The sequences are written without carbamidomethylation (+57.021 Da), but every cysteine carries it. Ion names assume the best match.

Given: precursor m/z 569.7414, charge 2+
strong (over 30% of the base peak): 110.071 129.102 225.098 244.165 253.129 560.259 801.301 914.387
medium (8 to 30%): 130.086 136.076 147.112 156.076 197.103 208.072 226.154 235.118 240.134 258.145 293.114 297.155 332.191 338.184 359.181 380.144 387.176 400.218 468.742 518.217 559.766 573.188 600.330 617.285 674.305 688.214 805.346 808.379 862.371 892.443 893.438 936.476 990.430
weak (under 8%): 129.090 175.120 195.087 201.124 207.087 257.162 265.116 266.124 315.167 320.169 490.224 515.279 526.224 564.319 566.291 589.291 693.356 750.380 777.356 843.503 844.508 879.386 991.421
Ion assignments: y(1) (156.076), y(2) (253.129), y(4) (573.188), y(5) (688.214), y(6) (801.301), y(7) (914.387), y(8)++ (526.224), b(2) (225.098), b(3) (338.184), b(5) (566.291), y(2)-H2O (235.118), b(2)-H2O (207.087), b(3)-H2O (320.169), a(2) (197.103), imm. H (110.071)
ID: SHLLDCCPH
ID confidence: high, 99%
Elemental formula: C46H71N15O15S2
Theoretical neutral mass: 1137.4695 Da
Precursor mass error: -1.1 ppm
Backbone bonds with an ion: 7 of 8
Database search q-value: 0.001
Precursor neutral mass: 1137.468 Da
Order not shown by the fragments: none

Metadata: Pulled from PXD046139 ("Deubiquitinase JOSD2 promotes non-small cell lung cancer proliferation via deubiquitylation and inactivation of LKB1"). Sample: Homo sapiens. Recorded for this sample: material: cell lysate affinity pull-down. The protease here was trypsin. Tandem mass spectra were obtained on Q Exactive Plus by means of HCD fragmentation.